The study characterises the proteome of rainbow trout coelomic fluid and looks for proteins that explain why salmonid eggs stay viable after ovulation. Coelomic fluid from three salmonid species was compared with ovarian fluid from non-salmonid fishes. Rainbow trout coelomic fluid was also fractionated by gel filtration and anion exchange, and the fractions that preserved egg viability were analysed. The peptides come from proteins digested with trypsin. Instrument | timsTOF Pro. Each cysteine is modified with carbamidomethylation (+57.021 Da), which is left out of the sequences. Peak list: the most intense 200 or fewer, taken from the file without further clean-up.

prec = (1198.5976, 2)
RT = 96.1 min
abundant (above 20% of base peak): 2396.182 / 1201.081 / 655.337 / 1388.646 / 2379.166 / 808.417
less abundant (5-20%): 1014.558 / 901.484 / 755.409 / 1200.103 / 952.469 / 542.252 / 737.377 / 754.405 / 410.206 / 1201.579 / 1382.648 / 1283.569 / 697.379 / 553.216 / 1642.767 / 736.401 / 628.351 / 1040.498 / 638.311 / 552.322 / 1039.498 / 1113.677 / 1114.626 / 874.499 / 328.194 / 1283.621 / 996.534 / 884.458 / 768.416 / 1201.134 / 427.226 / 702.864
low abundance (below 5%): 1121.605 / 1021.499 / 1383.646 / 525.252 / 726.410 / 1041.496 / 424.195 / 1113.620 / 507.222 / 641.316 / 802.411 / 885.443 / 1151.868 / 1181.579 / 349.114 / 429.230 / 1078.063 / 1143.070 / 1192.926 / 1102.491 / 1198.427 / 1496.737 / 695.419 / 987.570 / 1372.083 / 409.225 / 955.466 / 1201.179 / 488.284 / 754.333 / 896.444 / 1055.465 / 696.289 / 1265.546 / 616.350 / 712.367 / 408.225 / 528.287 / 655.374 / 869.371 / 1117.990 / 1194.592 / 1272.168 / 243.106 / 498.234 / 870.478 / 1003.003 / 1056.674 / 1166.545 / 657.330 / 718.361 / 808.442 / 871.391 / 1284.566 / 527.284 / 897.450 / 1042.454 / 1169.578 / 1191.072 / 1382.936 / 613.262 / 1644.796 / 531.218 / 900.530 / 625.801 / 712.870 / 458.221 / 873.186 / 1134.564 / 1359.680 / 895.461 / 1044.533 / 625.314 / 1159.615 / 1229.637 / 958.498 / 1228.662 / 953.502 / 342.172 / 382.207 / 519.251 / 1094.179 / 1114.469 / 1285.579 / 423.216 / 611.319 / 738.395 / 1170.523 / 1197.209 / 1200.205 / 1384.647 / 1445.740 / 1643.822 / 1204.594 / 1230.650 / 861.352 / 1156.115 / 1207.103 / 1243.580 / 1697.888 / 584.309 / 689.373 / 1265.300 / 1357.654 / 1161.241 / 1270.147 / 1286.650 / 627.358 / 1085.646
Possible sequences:
1. GANIADIVFIVDESGSIGTENFK, 99%
Theoretical neutral mass: 2395.1907 Da | Cleavages seen: 16 of 22 | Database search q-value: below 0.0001 | Observed mass: 2395.181 Da | Order not fixed by the main ion series: G1-A2, I4-A5, I17-G18, T19-E20, N21-K23
Interpreted peaks: precursor = 2396.18, b7 = 655.34, y7 = 808.42, b10 = 1014.56, b9 = 901.48, y9 = 952.47, b6 = 542.25, b8-NH3 = 737.38, b8 = 754.41, b5-NH3 = 410.21, y13 = 1382.65, y12 = 1283.57, y15 = 1642.77, b8-H2O = 736.40, y10 isotope = 1040.50, y5 = 638.31, y10 = 1039.50, b11 isotope = 1114.63, b10-H2O = 996.53, b9-NH3 = 884.46, b5 = 427.23, y10-H2O = 1021.50, y13 isotope = 1383.65, a8 = 726.41, y10 2nd isotope = 1041.50, b11 = 1113.62, y12-H2O = 1265.55, y3 = 408.23, b3 = 243.11, y12 isotope = 1284.57, y21++ = 1134.56, y8 = 895.46, b12 = 1228.66, y4-H2O = 519.25, y12 2nd isotope = 1285.58, y13 2nd isotope = 1384.65